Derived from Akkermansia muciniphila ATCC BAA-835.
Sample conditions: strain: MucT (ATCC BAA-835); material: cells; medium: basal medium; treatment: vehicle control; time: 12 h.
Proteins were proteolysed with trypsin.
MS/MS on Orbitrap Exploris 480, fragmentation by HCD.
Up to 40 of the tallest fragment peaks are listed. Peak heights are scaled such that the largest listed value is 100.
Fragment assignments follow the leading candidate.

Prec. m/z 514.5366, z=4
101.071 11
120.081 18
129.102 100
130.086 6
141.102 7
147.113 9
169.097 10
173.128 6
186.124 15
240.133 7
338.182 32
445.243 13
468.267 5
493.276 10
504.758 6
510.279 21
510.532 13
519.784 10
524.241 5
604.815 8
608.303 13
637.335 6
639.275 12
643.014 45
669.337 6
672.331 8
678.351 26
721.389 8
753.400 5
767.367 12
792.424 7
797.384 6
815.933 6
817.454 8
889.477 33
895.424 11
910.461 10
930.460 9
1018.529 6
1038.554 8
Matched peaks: y1 at 147.113; y4 at 493.276; y5 at 608.303; y6 at 721.389; y7 at 792.424; y8 at 889.477; y8++ at 445.243; y14++ at 815.933; y17+++ at 643.014; b9 at 1038.554; b9++ at 519.784; b15++ at 817.454; y1-H2O at 129.102; y1-NH3 at 130.086; precursor-NH3++++ at 510.279; imm Q at 101.071; imm F at 120.081; precursor-NH3++++ 13C at 510.532
Best candidate: KPAKDQEQLKPALDAFQK [99%]
Modifications: none
Formula: C92H151N25O28
Error: +0.6 ppm
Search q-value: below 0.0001
Source protein: Peptidyl-prolyl cis-trans isomerase (Amuc_1282, B2URM2)
Observed mass: 2054.117 Da